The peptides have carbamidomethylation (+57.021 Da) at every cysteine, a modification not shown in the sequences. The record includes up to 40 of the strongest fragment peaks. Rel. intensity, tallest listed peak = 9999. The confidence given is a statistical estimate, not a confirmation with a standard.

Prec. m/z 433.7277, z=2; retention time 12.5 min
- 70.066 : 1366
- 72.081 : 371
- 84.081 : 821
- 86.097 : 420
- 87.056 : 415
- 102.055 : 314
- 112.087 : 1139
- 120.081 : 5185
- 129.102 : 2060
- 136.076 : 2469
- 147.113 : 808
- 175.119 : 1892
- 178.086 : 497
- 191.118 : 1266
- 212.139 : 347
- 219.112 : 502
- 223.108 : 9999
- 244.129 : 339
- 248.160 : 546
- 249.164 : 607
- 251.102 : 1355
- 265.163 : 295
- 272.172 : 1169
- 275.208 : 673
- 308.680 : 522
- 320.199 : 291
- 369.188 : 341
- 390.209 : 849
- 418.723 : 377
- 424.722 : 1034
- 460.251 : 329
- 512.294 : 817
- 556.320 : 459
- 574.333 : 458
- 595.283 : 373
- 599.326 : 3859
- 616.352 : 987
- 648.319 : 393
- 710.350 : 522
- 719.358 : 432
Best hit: SYSTRPR
ID confidence: 99%
Modified residues: none
Error: +0.3 ppm
Matched intensity: 60%
Stretches of unproven order: T4-R5
Explained peaks: 175.119 -> y(1), 272.172 -> y(2), 265.163 -> y(4)++, 616.352 -> y(5), 308.680 -> y(5)++, 390.209 -> y(6)++, 251.102 -> b(2), 595.283 -> b(5), 512.294 -> y(4)-NH3, 599.326 -> y(5)-NH3, 223.108 -> a(2), 424.722 -> parent-H2O++, 70.066 -> Imm-P, 112.087 -> Imm-R-NH3, 136.076 -> Imm-Y

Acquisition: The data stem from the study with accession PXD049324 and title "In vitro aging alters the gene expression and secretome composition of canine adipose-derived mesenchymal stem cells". The material is from Canis lupus familiaris. Sample details: strain: adipose-derived mesenchymal stem cells; material: secretome (conditioned culture medium); health: healthy donor; medium: serum-free DMEM low glucose, 48 h; extract: TCA/deoxycholate protein precipitation, trypsin digest. Cleaved with trypsin. Instrument of acquisition: Q Exactive Plus.